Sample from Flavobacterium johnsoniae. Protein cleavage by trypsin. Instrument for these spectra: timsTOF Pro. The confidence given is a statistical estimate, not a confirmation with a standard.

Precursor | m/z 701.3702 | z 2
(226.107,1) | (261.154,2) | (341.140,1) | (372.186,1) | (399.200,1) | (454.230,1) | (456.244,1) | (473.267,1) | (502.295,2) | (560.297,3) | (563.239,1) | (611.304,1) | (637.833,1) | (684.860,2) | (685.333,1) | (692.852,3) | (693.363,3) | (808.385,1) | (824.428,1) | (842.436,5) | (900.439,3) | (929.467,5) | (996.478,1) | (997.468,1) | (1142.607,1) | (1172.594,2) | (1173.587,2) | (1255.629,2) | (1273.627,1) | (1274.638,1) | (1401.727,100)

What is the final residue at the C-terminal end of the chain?
It is lysine (K).

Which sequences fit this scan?
KTSGVSPQDIQNK
Certainty: secure

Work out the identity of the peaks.
y2 261.154 | y3-NH3 372.186 | PQDI internal 454.230 | b5-NH3 456.244 | b5 473.267 | y4 502.295 | b6 560.297 | precursor-NH3++ 692.852 | y7-H2O 824.428 | y7 842.436 | b9 900.439 | y8 929.467 | y11 1172.594 | b12 1255.629 | y12 1273.627 | y12 iso1 1274.638 | precursor 1401.727

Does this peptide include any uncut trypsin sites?
1, namely after K1.

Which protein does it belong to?
Metallophosphoesterase (BKM63_00680, A0A1J7CVX2), residues 277 to 289; it is shared, with other genes numbering 1.

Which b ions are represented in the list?
b5, b6, b9 and b12.